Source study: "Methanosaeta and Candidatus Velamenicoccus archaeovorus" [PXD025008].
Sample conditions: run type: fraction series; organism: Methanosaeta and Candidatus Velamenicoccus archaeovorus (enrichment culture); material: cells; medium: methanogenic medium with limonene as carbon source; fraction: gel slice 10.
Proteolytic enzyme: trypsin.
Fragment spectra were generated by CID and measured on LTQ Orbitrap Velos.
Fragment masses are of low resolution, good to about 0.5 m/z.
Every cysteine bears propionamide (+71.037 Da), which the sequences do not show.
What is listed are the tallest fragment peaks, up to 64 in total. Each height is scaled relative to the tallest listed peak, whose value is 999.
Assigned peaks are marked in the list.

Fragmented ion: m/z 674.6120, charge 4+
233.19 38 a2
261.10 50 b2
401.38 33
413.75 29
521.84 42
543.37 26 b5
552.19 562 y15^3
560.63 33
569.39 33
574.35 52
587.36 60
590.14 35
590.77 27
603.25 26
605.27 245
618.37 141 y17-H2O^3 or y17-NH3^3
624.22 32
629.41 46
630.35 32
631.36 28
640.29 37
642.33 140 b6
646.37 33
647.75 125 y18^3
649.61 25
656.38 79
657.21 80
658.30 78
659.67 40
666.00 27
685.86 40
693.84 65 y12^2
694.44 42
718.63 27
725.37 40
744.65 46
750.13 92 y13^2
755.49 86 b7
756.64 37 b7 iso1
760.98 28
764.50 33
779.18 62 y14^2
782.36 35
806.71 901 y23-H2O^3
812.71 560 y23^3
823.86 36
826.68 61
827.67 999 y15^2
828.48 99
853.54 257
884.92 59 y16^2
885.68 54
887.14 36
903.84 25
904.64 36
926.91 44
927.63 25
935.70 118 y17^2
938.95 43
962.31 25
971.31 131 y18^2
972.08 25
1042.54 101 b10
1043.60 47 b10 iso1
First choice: LFPGQVIATDPGIENGEDVLIVDRK - confident, 99%
Chemical formula: C120H195N31O39 | Precursor error: -1.5 ppm | Explained intensity: 66% | Bond coverage: 10 of 24 | Order not fixed by the main ion series: L1-F2, P3-Q5, E14-K25